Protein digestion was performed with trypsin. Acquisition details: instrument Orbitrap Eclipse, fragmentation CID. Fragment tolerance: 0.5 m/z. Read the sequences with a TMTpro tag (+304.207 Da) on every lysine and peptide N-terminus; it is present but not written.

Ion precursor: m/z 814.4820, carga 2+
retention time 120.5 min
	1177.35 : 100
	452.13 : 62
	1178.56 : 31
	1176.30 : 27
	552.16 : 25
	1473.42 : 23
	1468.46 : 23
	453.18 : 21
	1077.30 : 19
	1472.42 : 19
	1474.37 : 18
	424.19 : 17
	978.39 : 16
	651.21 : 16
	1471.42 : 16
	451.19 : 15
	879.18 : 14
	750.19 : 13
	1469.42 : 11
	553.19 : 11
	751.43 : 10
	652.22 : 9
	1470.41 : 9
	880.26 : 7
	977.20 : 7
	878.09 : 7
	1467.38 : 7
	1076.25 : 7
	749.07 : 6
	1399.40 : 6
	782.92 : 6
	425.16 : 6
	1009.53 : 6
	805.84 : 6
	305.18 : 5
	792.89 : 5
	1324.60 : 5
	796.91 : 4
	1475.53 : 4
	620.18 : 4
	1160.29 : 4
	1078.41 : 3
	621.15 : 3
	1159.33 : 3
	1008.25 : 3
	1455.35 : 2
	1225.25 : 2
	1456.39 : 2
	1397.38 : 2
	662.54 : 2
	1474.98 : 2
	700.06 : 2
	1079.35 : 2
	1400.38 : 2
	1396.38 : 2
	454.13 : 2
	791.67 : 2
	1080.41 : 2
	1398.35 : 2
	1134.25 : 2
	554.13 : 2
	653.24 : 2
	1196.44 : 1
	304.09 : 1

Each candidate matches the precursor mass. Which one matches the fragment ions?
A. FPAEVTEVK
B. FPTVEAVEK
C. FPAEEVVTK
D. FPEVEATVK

The answer is FPAEEVVTK, option C. Looking at matched b and y ions, we get 10 for A, 10 for B, 15 for C and 8 for D.

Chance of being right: 99%
Peak identities: 424.19 a(1), 451.19 y(1), 452.13 b(1), 453.18 b(1) isotope, 552.16 y(2), 553.19 y(2) isotope, 620.18 b(3), 651.21 y(3), 749.07 b(4), 750.19 y(4), 878.09 b(5), 879.18 y(5), 880.26 y(5) isotope, 977.20 b(6), 1008.25 y(6), 1076.25 b(7), 1176.30 y(8), 1177.35 b(8)